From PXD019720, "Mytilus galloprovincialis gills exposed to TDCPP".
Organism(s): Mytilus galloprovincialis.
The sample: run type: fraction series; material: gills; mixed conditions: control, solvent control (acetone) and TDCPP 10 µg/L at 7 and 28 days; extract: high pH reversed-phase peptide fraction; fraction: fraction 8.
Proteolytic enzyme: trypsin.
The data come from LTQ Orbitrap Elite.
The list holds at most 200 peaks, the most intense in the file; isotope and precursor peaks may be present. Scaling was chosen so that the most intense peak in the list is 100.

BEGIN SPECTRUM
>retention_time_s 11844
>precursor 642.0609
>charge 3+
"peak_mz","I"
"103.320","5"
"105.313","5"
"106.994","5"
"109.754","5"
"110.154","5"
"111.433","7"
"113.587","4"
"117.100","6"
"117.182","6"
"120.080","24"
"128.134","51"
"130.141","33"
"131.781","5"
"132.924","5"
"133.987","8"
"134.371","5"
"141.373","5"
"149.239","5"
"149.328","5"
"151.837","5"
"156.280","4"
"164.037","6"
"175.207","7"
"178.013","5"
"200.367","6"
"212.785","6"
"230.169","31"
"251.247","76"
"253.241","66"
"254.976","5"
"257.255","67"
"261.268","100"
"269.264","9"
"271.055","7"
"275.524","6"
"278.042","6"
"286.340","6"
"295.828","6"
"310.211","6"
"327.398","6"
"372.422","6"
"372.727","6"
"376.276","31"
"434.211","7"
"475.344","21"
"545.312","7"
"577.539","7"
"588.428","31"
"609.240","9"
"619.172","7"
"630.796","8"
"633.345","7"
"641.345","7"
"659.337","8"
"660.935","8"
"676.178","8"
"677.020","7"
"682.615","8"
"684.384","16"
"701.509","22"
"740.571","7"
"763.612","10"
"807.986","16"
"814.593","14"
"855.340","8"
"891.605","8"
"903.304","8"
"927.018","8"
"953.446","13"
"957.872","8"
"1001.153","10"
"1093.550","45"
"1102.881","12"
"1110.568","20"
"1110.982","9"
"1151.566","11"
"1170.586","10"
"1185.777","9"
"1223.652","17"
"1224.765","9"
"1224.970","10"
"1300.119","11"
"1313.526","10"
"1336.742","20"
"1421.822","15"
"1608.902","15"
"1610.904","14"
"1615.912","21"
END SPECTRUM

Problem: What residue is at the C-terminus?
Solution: K (lysine).

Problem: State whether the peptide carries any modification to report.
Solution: Yes, list a TMT 6/10/11-plex tag on the N-terminus and a TMT 6/10/11-plex tag on K12.

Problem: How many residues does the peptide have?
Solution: The peptide is 12 residues long.

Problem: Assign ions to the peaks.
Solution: 376.276 -> y1+, 475.344 -> y2+, 588.428 -> y3+, 701.509 -> y4+, 814.593 -> y5+, 545.312 -> b3+, 1110.568 -> b7+, 1223.652 -> b8+, 1336.742 -> b9+, 684.384 -> b4-NH3+, 1093.550 -> b7-NH3+, 120.080 -> imm F, 230.169 -> tag ion, 128.134 -> tag reporter, 130.141 -> tag reporter

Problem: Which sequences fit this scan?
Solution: [TMT6plex]-LSDRFFDILLVK[TMT6plex] (firm)

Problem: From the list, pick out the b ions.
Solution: b3, b7, b8 and b9.

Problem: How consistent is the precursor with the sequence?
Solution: A theoretical m/z of 642.0606 puts the error at +0.5 ppm.

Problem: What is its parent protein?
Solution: EF-hand domain-containing protein (MGAL_10B069027, A0A8B6C1I8), residues 104 to 115.

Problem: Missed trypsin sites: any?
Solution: The missed-cleavage count is 1, with no cut after R4.